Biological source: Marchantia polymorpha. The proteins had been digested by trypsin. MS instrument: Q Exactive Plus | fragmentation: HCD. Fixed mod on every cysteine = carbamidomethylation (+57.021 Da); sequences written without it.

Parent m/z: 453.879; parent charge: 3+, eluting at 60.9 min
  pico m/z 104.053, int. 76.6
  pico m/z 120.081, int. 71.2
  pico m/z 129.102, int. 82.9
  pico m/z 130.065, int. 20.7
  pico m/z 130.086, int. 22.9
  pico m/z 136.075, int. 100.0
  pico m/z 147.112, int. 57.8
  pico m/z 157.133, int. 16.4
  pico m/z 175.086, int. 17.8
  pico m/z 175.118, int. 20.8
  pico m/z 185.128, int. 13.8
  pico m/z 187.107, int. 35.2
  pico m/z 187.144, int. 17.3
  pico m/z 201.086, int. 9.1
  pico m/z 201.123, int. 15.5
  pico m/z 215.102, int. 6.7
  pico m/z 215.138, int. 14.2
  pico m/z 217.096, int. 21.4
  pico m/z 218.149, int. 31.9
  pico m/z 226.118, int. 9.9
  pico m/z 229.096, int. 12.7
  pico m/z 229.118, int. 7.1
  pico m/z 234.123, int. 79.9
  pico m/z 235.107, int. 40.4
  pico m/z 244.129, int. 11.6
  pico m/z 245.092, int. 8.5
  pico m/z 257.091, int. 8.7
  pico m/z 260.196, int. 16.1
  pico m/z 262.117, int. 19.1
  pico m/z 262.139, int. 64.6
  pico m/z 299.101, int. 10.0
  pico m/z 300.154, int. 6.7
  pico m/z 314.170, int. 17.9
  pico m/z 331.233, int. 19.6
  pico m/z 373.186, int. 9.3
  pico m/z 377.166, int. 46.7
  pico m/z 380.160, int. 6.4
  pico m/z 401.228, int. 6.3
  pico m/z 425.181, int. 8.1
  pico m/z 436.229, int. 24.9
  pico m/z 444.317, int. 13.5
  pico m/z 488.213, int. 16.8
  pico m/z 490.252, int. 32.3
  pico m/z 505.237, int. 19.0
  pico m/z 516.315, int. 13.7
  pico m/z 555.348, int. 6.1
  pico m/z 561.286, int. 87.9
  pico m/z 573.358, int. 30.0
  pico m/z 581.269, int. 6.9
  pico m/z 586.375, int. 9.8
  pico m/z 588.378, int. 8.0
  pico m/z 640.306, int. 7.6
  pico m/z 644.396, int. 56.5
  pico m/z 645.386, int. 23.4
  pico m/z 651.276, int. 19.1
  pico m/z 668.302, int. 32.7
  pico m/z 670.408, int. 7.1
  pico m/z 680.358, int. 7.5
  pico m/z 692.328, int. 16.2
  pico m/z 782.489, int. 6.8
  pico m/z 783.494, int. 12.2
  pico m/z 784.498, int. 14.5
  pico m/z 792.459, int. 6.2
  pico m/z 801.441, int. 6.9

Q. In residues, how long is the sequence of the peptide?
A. Residues: 11.

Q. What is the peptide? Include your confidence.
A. DKFNYMALDDK
Confidence: 0.99
Other candidates: none found

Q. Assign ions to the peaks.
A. 104.053 is immonium M, 120.081 is immonium F, 129.102 is y(1)-H2O, 130.086 is y(1)-NH3, 136.075 is immonium Y, 147.112 is y(1), 157.133 is internal AL-CO, 185.128 is internal AL, 201.123 is internal LD-CO, 226.118 is b(2)-H2O, 229.118 is internal LD, 234.123 is internal FN-CO, 244.129 is b(2), 262.117 is internal FN, 262.139 is y(2), 300.154 is internal ALD, 373.186 is b(3)-H2O, 377.166 is y(3), 425.181 is internal FNY, 488.213 is b(4)-NH3, 490.252 is y(4), 505.237 is b(4), 561.286 is y(5), 640.306 is a(5), 651.276 is b(5)-NH3, 668.302 is b(5), 692.328 is y(6)

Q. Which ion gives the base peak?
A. The peak at m/z 136.075 is the ion immonium Y, which here means the immonium ion of tyrosine.

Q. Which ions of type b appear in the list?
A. b2, b4 and b5.